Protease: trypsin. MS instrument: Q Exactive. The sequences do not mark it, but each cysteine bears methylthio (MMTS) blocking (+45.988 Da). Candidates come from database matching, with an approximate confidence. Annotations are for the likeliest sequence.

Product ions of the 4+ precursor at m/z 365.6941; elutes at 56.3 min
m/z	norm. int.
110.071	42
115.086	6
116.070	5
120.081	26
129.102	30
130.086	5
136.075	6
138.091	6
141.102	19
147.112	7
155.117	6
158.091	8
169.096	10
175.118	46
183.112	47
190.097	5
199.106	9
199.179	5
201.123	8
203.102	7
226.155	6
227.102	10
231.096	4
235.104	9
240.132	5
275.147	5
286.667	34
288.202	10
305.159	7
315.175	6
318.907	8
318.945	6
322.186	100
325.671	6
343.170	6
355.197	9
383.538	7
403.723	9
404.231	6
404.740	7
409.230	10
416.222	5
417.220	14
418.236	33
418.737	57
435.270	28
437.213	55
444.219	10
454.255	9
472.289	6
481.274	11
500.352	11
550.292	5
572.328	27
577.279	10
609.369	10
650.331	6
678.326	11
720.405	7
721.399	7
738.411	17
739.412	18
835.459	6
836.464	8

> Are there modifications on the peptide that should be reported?
Yes. Modification entry: cyclisation to pyroglutamate on the N-terminus.

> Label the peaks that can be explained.
175.118 [y1]; 288.202 [y2]; 435.270 [y3]; 572.328 [y4]; 286.667 [y4^2]; 355.197 [y5^2]; 403.723 [y6^2]; 383.538 [y9^3]; 417.220 [y10^3]; 158.091 [y1-NH3]; 183.112 [a2]; 315.175 [internal TGR]; 343.170 [internal GRE]; 444.219 [internal TGRE]; 110.071 [imm H]; 120.081 [imm F]

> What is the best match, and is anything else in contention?
(pyro)-QVTGREPHHFLR (prob. 99%)

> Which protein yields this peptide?
Tryptophan--tRNA ligase, cytoplasmic (WRS1, Q12109), residues 69 to 80.

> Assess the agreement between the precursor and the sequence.
Since the calculated m/z is 365.6943, the error works out to -0.5 ppm.